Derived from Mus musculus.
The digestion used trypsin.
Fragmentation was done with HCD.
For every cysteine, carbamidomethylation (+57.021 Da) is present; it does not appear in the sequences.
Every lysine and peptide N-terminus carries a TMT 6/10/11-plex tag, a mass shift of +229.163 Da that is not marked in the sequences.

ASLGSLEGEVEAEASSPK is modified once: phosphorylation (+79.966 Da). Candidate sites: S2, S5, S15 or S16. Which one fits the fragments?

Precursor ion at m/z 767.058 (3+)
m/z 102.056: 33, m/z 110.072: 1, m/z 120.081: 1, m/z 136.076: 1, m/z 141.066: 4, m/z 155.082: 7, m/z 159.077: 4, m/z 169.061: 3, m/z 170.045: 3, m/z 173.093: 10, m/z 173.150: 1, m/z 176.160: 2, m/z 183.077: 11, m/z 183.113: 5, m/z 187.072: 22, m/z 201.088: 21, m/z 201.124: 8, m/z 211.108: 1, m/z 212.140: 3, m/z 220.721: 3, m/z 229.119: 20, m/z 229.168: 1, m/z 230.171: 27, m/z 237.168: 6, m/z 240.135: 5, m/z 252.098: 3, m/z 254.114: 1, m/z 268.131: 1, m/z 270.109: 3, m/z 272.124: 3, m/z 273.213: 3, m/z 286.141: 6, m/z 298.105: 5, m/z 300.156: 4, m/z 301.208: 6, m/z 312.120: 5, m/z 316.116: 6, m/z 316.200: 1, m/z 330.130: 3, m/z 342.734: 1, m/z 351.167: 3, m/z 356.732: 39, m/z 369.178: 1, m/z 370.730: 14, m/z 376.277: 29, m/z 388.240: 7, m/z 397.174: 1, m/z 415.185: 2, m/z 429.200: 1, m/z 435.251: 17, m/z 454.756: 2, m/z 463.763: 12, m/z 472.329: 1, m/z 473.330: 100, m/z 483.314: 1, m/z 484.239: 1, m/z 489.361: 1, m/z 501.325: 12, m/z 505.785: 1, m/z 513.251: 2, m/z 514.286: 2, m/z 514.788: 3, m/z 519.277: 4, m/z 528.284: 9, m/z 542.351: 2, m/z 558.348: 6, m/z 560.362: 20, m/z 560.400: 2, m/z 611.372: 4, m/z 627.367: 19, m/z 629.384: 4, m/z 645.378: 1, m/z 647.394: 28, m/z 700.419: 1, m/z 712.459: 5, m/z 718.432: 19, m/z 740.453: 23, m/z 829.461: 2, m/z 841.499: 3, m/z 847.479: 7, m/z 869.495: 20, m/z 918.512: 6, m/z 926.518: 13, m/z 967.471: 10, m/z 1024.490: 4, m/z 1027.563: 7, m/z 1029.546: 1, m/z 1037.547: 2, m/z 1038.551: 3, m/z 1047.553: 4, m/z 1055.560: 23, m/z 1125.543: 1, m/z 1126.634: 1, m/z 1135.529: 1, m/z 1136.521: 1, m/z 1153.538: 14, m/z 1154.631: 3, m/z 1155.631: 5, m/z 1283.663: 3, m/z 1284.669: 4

Judged by b2 at 388.240, b3 at 501.325 and b4 at 558.348, the fit is to S5 and not to S2. The modification must be on S5, not on S15, to fit y4 at 647.394, y5 at 718.432 and b9 at 1153.538. S5 fits y3 at 560.362, y4 at 647.394 and y5 at 718.432; the alternative, S16, fails to. Localized to S5: ASLGS[+79.9663]LEGEVEAEASSPK.

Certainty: very strong, 99%
Matched peaks:
102.056	immonium E
141.066	internal AS-18
159.077	internal AS
169.061	internal EG-18
173.093	internal EA-28
183.077	internal EA-18
183.113	internal SL-18
187.072	internal EG
201.088	internal EA
201.124	internal SL
211.108	internal EV-18
229.119	internal EV
230.171	cleaved tag
237.168	y2^2
254.114	internal AEA-18
268.131	internal GEV-18
272.124	internal AEA
273.213	a1
286.141	internal GEV
298.105	internal EGE-18
300.156	internal LEG
301.208	b1
312.120	internal EAE-18
316.116	internal EGE
330.130	internal EAE
376.277	y1
388.240	b2
415.185	internal EGEV
429.200	internal LEGE
473.330	y2
483.314	b3-18
501.325	b3
542.351	y3-18
558.348	b4
560.362	y3
627.367	b5-98
629.384	y4-18
647.394	y4
700.419	y5-18
718.432	y5
740.453	b6-98
829.461	y6-18
847.479	y6
869.495	b7-98
918.512	y7
926.518	b8-98
967.471	b7
1024.490	b8
1029.546	y8-18
1047.553	y8
1055.560	b9-98
1125.543	a9
1135.529	b9-18
1153.538	b9
1154.631	b10-98
1283.663	b11-98
1284.669	b11-98 13C